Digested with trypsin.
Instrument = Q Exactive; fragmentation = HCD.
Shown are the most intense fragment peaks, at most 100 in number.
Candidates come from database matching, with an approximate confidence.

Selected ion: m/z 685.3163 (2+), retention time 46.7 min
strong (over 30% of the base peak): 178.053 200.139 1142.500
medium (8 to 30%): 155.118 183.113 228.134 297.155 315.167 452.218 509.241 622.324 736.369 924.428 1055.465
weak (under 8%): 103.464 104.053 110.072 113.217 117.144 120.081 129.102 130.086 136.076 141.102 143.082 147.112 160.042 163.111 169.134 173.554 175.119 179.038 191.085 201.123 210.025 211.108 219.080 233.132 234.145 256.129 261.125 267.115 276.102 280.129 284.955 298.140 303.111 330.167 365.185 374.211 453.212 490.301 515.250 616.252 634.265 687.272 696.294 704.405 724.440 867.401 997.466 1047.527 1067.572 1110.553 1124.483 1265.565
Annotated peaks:
| m/z | ion |
|---|---|
| 147.112 | y1 |
| 234.145 | y2 |
| 365.185 | y3 |
| 452.218 | y4 |
| 509.241 | y5 |
| 622.324 | y6 |
| 736.369 | y7 |
| 867.401 | y8 |
| 924.428 | y9 |
| 1055.465 | y10 |
| 1142.500 | y11 |
| 228.134 | b2 |
| 315.167 | b3 |
| 634.265 | b6 |
| 129.102 | y1-H2O |
| 130.086 | y1-NH3 |
| 1124.483 | y11-H2O |
| 211.108 | b2-NH3 |
| 297.155 | b3-H2O |
| 298.140 | b3-NH3 |
| 616.252 | b6-H2O |
| 200.139 | a2 |
| 183.113 | internal IS-H2O |
| 191.085 | internal SM-CO |
| 201.123 | internal IS |
| 219.080 | internal SM |
| 276.102 | internal SMG |
| 303.111 | internal GMN |
| 104.053 | imm(M) |
Hits:
#1 NISMGMNLGSMSK 99%
Error: -1.4 ppm
Explained intensity: 71%
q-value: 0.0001
Precursor neutral mass: 1368.618 Da